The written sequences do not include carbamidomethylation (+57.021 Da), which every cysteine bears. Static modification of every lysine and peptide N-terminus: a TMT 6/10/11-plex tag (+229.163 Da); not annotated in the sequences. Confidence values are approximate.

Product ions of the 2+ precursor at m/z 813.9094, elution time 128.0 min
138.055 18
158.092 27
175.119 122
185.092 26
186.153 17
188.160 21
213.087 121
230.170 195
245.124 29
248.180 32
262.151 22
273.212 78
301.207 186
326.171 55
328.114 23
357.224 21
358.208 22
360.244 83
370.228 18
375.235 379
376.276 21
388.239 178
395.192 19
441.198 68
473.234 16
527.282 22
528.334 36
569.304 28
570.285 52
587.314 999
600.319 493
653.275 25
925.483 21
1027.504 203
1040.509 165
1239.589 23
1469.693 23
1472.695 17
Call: ASPDPDLDPDLSR 99%
Calculated monoisotopic mass: 1625.8100 Da | Mass error: -3.5 ppm | Cleavages seen: 8 of 12 | From protein: 2-(3-amino-3-carboxypropyl)histidine synthase subunit 2 (DPH2, Q9BQC3) | Residues: 224-236 | Taxon: Homo sapiens | Order taken from the database: P3-D4, P5-L7, P9-D10
Annotation: y5 = 587.31 | b4 = 600.32 | y3 = 375.24 | y9 = 1027.50 | whole tag = 230.17 | b1 = 301.21 | b2 = 388.24 | b8 = 1040.51 | y1 = 175.12 | PD internal = 213.09 | a2 = 360.24 | a1 = 273.21 | DPDL internal = 441.20 | PDL internal = 326.17 | y5-NH3 = 570.29 | y2-NH3 = 245.12 | y5-H2O = 569.30 | y1-NH3 = 158.09 | SP internal = 185.09 | PDPDLD internal = 653.28 | y11 = 1239.59 | DPD internal = 328.11 | y2 = 262.15 | y3-NH3 = 358.21 | b7 = 925.48 | y3-H2O = 357.22 | b2-H2O = 370.23 | y4-NH3 = 473.23

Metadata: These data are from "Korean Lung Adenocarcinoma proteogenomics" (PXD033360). The sample analysed here came from Homo sapiens. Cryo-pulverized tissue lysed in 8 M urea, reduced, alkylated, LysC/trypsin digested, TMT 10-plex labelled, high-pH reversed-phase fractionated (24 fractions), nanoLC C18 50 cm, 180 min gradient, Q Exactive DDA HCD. Recorded for this sample: material: lung tissue; clinical group: never-smoker lung adenocarcinoma without EGFR or ALK alteration; extract: tryptic peptides, high-pH reversed-phase fraction, global proteome; fraction: 1. Protein digestion was performed with trypsin. Fragmentation was carried out by HCD, with Q Exactive as the instrument.